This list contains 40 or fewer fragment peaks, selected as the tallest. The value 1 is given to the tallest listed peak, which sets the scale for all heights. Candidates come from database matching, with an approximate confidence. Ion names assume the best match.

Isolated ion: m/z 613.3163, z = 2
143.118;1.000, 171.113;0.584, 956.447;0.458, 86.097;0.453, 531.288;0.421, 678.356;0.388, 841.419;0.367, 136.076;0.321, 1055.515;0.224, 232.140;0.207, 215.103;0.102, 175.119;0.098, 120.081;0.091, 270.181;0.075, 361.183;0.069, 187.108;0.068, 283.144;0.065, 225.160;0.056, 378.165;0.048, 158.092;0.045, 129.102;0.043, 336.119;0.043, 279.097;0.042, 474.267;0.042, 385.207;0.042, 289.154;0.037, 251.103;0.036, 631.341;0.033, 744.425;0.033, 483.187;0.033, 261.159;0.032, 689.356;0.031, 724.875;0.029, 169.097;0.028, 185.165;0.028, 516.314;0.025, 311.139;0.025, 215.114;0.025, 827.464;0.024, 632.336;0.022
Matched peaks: [(175.119, "y1 +R"), (232.140, "y2 +G"), (361.183, "y3 +Q(+0.98)"), (474.267, "y4 +L"), (531.288, "y5 +G"), (678.356, "y6 +F"), (841.419, "y7 +Y"), (956.447, "y8 +D"), (1055.515, "y9 +V"), (171.113, "b2 +GI"), (270.181, "b3 +V"), (385.207, "b4 +D"), (158.092, "y1-NH3"), (215.114, "y2-NH3"), (143.118, "a2"), (187.108, "int(VD-CO)"), (215.103, "int(VD)"), (251.103, "int(DY-CO)"), (279.097, "int(DY)"), (283.144, "int(YF-CO)"), (311.139, "int(YF)"), (378.165, "int(VDY)"), (483.187, "int(DYFG)"), (86.097, "immonium L/I"), (120.081, "immonium F"), (136.076, "immonium Y")]
Best match: GIVDYFGLQ(+0.98)GR
Posterior probability: 0.99
PTMs: deamidation on Q9; Formula: C56H84N14O17; Bond coverage: 9 of 10; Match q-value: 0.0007; From protein: 8-amino-7-oxononanoate synthase (COPRO5265_1289, B5Y9Z4); Neutral mass: 1224.618 Da; Residues whose order the peaks leave open: G1-I2

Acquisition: Sample details: organism: SEM1b microbial consortium (Ruminiclostridium thermocellum, Coprothermobacter proteolyticus, Methanothermobacter thermautotrophicus and others); material: cells from culture; medium: spruce cellulose medium; time: 23 h. Protease used: trypsin. Recorded with HCD fragmentation (instrument: Q Exactive).